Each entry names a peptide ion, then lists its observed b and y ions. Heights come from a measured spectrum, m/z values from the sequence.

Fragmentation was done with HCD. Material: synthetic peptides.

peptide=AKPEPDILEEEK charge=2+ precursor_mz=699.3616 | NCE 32
147.11[5%][y1] 200.14[21%][b2] 276.16[6%][y2] 405.20[4%][y3] 426.23[2%][b4]
486.75[26%][y8++] 534.24[9%][y4] 599.80[33%][y10++] 647.32[12%][y5] 663.84[7%][y11++]
760.41[11%][y6] 875.44[4%][y7] 972.49[100%][y8] 1101.53[7%][y9] 1122.57[1%][b10]
1198.58[66%][y10]

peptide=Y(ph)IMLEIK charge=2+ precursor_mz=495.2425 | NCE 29
147.11[13%][y1] 260.20[25%][y2] 357.12[30%][b2] 389.24[13%][y3] 488.16[8%][b3]
502.32[28%][y4] 601.25[1%][b4] 633.36[100%][y5] 730.29[2%][b5] 746.45[6%][y6]

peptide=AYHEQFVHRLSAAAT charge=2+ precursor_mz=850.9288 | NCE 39
120.07[7%][y1] 191.10[4%][y2] 235.11[2%][b2] 372.17[100%][b3] 501.21[30%][b4]
506.74[1%][b8++] 584.79[11%][b9++] 629.27[15%][b5] 684.84[8%][b11++] 689.39[19%][y7]
720.36[5%][b12++] 733.88[3%][y13++] 776.34[11%][b6] 826.45[34%][y8] 875.40[7%][b7]
925.52[26%][y9] 1072.59[30%][y10] 1200.65[34%][y11] 1329.69[41%][y12] 1466.75[3%][y13]

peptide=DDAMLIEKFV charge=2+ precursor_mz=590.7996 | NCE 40
118.09[8%][y1] 231.06[84%][b2] 265.15[14%][y2] 302.10[100%][b3] 393.25[24%][y3]
433.14[18%][b4] 522.29[9%][y4] 546.22[9%][b5] 635.38[6%][y5] 659.31[1%][b6]
748.46[5%][y6] 879.50[1%][y7]

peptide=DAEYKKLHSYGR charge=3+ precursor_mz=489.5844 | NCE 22
187.07[35%][b2] 310.15[23%][y5++] 316.11[25%][b3] 366.69[15%][y6++] 395.20[8%][y3]
430.74[18%][y7++] 482.24[52%][y4] 493.26[71%][b8++] 494.79[41%][y8++] 536.77[11%][b9++]
576.32[100%][y9++] 619.29[10%][y5] 640.84[76%][y10++]

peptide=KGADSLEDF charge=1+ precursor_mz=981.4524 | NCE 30
257.16[16%][b3] 372.19[89%][b4] 459.22[25%][b5] 572.30[59%][b6] 701.35[66%][b7]
816.37[100%][b8]

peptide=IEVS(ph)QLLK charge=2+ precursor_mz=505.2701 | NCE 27
147.11[41%][y1] 243.13[100%][b2] 260.20[11%][y2] 384.21[9%][y6++] 668.34[25%][y5]
767.41[27%][y6]